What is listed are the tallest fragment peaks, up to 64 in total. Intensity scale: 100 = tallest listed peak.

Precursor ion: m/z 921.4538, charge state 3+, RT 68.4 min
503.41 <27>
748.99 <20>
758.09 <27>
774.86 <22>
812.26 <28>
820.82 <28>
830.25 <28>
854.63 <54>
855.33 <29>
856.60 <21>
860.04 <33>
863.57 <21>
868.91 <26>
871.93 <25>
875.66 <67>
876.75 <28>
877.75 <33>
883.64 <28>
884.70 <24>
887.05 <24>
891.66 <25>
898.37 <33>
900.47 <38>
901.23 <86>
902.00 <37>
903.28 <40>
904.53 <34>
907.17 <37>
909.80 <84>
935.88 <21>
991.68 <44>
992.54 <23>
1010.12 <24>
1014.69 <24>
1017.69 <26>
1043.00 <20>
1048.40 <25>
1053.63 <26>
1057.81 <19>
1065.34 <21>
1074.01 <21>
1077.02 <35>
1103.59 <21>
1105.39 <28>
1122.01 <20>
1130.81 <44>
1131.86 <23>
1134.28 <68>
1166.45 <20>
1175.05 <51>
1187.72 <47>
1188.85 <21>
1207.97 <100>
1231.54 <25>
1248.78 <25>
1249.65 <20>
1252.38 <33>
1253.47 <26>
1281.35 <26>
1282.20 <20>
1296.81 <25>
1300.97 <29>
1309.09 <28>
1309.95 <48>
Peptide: ATEIEDLQLGKDNSE(+14.02)NDM(+15.99)LLNEIK
P(correct): 0.80
Next best: something unlisted - 0.20
Measured neutral mass: 2761.340 Da
Fragment ions: 503.41: y4; 991.68: y8; 1105.39: y9; 1248.78: y10; 875.66: y15^2; 1175.05: y20^2; 900.47: b8; 758.09: b14^2; 1017.69: b18^2; 1074.01: b19^2; 1130.81: b20^2; 1187.72: b21^2; 1252.38: b22^2; 1309.09: b23^2; 748.99: b14-18^2; 1231.54: y21^2 or y10-17; 992.54: y8 isotope; 1249.65: y10 isotope

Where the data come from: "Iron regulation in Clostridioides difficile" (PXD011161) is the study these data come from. Organism: Clostridioides difficile 050-P50-2011. Protein cleavage by trypsin. The measurements used LTQ Orbitrap Elite as the mass spectrometer and CID for fragmentation. Expect fragment mass errors of up to 0.5 m/z.